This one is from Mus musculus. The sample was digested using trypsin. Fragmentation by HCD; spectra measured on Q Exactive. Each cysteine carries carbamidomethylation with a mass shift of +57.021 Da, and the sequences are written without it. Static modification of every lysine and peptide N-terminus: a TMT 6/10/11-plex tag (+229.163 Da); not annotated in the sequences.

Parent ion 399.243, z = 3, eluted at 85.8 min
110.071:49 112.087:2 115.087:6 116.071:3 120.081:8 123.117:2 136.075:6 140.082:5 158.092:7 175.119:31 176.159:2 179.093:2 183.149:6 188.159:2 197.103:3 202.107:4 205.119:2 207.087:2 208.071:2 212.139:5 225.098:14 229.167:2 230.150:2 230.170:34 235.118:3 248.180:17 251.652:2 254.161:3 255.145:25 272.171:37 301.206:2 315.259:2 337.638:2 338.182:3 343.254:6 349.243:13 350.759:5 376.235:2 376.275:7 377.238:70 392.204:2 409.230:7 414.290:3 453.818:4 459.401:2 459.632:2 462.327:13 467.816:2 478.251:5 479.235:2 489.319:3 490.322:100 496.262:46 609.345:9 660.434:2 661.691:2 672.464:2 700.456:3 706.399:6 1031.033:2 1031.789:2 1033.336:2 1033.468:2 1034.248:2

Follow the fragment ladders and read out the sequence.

Neutral precursor mass: 1194.707 Da, from m/z 399.243 at charge 3+.

y ions in order from the C-terminus, measured from water plus a proton (19.018):
y1 175.119: +156.101 = R
y2 272.171: +97.052 = P
y3 409.230: +137.059 = H
y4 496.262: +87.032 = S
y5 609.345: +113.083 = L/I
y6 706.399: +97.054 = P
Beyond the last y ion, up to the whole peptide (MH+): 489.32 = possibly F + L/I, after taking off the terminal +229.16 (order not shown)

Reading from the N-terminal end, the b series starts at a proton (1.007):
b1 377.238: +376.231 = F with the terminal +229.16
b2 490.322: +113.084 = L/I
b4 700.456: +210.134 = possibly L/I + P (order not shown)

FLPISHPR, calculated mass 1194.708 Da, is the peptide that was matched. Note that the steps do not separate L from I.

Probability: 99%
Assigned peaks:
ion	m/z
imm(H)	110.071
imm(R-NH3)	112.087
imm(F)	120.081
y1-NH3	158.092
y1	175.119
internal-SH-CO	197.103
y3++	205.119
internal-SH-H2O	207.087
internal-SH	225.098
tag ion	230.170
internal-HP	235.118
y2-H2O	254.161
y2-NH3	255.145
y2	272.171
internal-ISH	338.182
a1	349.243
b1	377.238
y3-NH3	392.204
y3	409.230
a2	462.327
y4-H2O	478.251
y4-NH3	479.235
b2	490.322
y4	496.262
y5	609.345
a4	672.464
b4	700.456
y6	706.399